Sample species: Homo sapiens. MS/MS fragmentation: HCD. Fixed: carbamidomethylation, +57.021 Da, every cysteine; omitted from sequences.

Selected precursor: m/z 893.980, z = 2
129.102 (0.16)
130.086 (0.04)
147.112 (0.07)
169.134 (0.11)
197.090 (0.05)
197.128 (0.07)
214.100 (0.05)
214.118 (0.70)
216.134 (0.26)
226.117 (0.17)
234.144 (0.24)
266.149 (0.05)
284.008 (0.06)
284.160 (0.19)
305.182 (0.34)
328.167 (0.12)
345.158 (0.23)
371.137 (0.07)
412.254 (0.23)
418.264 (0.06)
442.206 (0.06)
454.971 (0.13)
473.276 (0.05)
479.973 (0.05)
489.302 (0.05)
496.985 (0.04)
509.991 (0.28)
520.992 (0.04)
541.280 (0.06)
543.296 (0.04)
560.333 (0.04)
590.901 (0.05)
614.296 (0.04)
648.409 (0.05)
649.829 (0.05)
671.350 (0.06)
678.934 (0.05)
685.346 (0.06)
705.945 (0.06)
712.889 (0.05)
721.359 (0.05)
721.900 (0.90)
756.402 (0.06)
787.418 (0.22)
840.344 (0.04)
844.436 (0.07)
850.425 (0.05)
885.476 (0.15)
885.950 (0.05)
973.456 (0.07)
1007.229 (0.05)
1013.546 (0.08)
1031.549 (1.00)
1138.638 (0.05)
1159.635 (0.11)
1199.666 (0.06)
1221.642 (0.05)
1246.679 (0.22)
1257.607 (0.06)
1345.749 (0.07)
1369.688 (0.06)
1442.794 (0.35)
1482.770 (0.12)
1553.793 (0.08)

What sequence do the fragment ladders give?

Precursor: m/z 893.980; charge: 2+; neutral mass: 1785.945 Da.

y ions read from the C-terminal end; the starting point is water plus a proton (19.018):
y1 147.112: +128.094 = K
y2 234.144: +87.032 = S
y3 305.182: +71.038 = A
y4 418.264: +113.082 = L/I
y5 489.302: +71.038 = A
y6 560.333: +71.031 = A
y ion 1031.549: +471.216 = an open gap
y ion 1159.635: +128.086 = K
y ion 1246.679: +87.044 = S
y ion 1345.749: +99.070 = V
y ion 1442.794: +97.045 = P
Step from the last y ion to MH+: 344.16 = an open gap

b series, read from the N-terminus, beginning at a proton (1.007):
b2 214.118: +213.111 = perhaps G + R, or N + V (order unknown)
b3 345.158: +131.040 = M
b4 442.206: +97.048 = P
b5 541.280: +99.074 = V
b7 756.402: +215.122 = perhaps K + S (order unknown)
b ion 1369.688: +613.286 = an open gap
b ion 1482.770: +113.082 = L/I
b ion 1553.793: +71.023 = A
Spacing between the final b ion and MH+ minus water: 215.15 = an open gap

Reading, N- to C-terminus: (213.111 Da)MPVSK(471.216 Da)AALASK (unresolved stretches are given as masses). L is written for L/I.

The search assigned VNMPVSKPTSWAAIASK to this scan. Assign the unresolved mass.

213.111: VN, 213.111 by calculation
471.216: PTSW, 471.212 by calculation
Calculated mass 1785.945 Da; observed 1785.945 Da.

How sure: confident, 99%
Identified fragments:
129.102 y1-H2O
130.086 y1-NH3
147.112 y1
169.134 PV-CO internal
197.090 b2-NH3
197.128 PV internal
214.118 b2
216.134 y2-H2O
234.144 y2
266.149 PVS-H2O internal
284.160 PVS internal
305.182 y3
328.167 MPV internal
345.158 b3
412.254 PVSK internal
418.264 y4
442.206 b4
489.302 y5
541.280 b5
560.333 y6
649.829 b12++
685.346 b13++
712.889 y14-H2O++
721.900 y14++
756.402 b7
787.418 y15++
844.436 y16++
885.476 p-NH3++
1013.546 y10-H2O
1031.549 y10
1159.635 y11
1246.679 y12
1345.749 y13
1369.688 b13
1442.794 y14
1482.770 b14
1553.793 b15